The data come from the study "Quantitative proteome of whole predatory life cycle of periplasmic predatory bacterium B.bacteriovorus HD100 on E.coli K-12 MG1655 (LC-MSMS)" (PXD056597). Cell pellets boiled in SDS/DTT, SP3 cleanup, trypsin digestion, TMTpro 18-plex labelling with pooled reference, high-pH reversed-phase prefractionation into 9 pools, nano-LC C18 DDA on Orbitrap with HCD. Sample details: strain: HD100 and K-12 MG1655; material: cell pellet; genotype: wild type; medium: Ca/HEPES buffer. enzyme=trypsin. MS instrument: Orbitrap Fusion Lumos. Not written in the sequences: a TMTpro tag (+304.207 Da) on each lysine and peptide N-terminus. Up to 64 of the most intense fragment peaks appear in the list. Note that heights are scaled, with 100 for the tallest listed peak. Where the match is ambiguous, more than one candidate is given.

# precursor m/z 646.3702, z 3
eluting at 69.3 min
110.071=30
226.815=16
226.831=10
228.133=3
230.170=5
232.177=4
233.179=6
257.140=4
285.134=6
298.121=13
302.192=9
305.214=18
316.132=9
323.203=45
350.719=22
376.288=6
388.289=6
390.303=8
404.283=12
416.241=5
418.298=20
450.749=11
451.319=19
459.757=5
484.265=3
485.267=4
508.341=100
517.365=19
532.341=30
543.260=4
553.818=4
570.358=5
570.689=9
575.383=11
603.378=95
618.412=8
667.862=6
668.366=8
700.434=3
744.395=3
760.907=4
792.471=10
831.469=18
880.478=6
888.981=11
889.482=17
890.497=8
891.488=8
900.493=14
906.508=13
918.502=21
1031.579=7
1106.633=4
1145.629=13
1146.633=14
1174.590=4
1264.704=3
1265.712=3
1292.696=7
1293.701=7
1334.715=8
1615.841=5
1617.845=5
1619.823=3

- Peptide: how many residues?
  Residues: 12.

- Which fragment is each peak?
  110.071: immonium H | 228.133: int(LN) | 257.140: int(FH-CO) | 285.134: int(FH) | 298.121: int(PMS-H2O) | 305.214: whole tag | 316.132: int(PMS) | 323.203: y3++ | 390.303: a1 | 418.298: b1 | 451.319: y1 | 508.341: y2 | 532.341: b2 | 543.260: int(PMSLN) | 553.818: y7++ | 575.383: a3 | 603.378: b3 | 667.862: y9++ | 668.366: y9++ isotope | 700.434: b4 | 792.471: y4 | 831.469: b5 | 889.482: y5-NH3 | 900.493: b6-H2O | 906.508: y5 | 918.502: b6 | 1031.579: b7 | 1106.633: y7 | 1145.629: b8 | 1146.633: b8 isotope | 1264.704: a9 | 1265.712: a9 isotope | 1292.696: b9 | 1293.701: b9 isotope | 1334.715: y9

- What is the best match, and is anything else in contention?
  LNAPMSLNFHGK (very high, 99%)

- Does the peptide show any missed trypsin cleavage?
  No missed cleavages.